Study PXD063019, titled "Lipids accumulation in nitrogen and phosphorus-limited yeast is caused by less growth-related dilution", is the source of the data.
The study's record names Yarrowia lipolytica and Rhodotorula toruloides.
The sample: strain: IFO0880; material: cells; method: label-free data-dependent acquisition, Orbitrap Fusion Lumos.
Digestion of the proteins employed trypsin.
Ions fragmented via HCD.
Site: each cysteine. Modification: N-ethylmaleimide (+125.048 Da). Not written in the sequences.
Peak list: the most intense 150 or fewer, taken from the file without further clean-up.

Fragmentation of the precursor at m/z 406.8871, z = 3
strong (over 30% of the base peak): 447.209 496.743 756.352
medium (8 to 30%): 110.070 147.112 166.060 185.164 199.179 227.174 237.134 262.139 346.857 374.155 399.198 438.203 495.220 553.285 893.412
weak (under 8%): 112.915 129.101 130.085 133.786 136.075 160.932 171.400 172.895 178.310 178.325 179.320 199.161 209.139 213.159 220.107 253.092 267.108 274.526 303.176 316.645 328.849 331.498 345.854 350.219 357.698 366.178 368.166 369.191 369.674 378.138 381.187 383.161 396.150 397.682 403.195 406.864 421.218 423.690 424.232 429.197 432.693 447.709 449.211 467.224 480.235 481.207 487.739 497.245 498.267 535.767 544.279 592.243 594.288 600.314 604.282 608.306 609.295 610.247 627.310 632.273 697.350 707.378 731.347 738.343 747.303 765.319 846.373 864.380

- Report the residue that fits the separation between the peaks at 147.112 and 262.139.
  The spacing of 115.027 matches aspartate (D), whose residue mass is 115.027.

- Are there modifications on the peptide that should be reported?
  None.

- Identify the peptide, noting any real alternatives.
  LLVHEEVHDK
Reliability: 99%
Other possibilities: none close

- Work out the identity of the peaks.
  Imm-H 110.070
y1-H2O 129.101
y1-NH3 130.085
y1 147.112
LV-CO internal 185.164
a2 199.179
VH-CO internal 209.139
LV internal 213.159
b2 227.174
VH internal 237.134
HD internal 253.092
y2 262.139
HE internal 267.108
y8 3+ 331.498
LVH internal 350.219
VHE internal 366.178
y9 3+ 369.191
y6-H2O 2+ 369.674
HEE-H2O internal 378.138
y3-H2O 381.187
HEE internal 396.150
y3 399.198
y7-H2O 2+ 438.203
y7 2+ 447.209
y7 2+ iso1 447.709
EVHD internal 481.207
y8-H2O 2+ 487.739
VHEE internal 495.220
y8 2+ 496.743
y8 2+ iso1 497.245
y4 498.267
y9-H2O 2+ 544.279
y9 2+ 553.285
y5-H2O 609.295
y5 627.310
y6-H2O 738.343
y6 756.352
y7 893.412